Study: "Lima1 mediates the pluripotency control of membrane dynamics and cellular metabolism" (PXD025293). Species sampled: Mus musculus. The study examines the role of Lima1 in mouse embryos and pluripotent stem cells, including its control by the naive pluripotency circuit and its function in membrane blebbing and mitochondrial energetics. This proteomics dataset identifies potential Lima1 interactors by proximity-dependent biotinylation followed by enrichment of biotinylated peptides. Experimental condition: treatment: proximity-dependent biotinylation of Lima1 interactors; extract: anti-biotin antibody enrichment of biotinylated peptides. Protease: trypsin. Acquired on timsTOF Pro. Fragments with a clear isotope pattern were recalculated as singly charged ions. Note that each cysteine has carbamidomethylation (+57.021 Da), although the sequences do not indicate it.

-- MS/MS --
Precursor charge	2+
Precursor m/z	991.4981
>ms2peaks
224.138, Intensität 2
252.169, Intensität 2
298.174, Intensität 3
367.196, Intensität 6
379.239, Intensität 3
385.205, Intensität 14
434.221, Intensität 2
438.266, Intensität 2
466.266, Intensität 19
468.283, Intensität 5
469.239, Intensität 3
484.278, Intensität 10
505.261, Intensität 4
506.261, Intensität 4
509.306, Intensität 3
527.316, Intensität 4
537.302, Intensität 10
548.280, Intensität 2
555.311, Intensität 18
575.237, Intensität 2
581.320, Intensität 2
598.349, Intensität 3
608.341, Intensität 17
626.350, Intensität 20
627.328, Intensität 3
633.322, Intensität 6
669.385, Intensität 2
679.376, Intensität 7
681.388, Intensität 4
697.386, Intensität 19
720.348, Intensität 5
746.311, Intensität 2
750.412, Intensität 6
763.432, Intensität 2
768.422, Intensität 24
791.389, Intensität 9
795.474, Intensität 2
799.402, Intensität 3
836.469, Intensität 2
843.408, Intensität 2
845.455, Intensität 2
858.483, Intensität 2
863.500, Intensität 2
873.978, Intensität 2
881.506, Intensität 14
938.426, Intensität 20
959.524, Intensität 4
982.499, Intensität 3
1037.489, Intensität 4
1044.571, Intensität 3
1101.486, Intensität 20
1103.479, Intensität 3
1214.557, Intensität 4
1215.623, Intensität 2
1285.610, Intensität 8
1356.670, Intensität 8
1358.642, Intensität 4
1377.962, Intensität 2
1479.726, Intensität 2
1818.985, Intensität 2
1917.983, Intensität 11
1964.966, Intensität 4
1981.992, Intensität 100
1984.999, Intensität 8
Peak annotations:
y4 434.221
y5 +A 505.261
y6 +Q 633.322
y7 +S 720.348
y8 +A 791.389
y9 +M(+15.99) 938.426
y10 +Y 1101.486
y11 +I 1214.557
y12 +A 1285.610
y13 +A 1356.670
y16^2 +VAA 799.402
b3 +SPI 298.174
b4 +S 385.205
b5 +V 484.278
b6 +A 555.311
b7 +A 626.350
b8 +A 697.386
b9 +A 768.422
b10 +I 881.506
b11 +Y 1044.571
y10-CH4SO 1037.489
b4-H2O 367.196
b5-H2O 466.266
b6-H2O 537.302
b7-H2O 608.341
b8-H2O 679.376
b9-H2O 750.412
b10-H2O 863.500
a6 527.316
parent-H2O^2 982.499
parent 1981.992
PISVA internal 468.283
Peptide: SPISVAAAAIYM(+15.99)ASQASAEK (confident)
PTMs: oxidation on M12
Mass error: -0.5 ppm
Share of listed intensity explained: 81%
Backbone bonds with an ion: 14 of 19
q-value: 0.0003
Observed mass: 1980.982 Da
Residues whose order the peaks leave open: S1-I3, S17-K20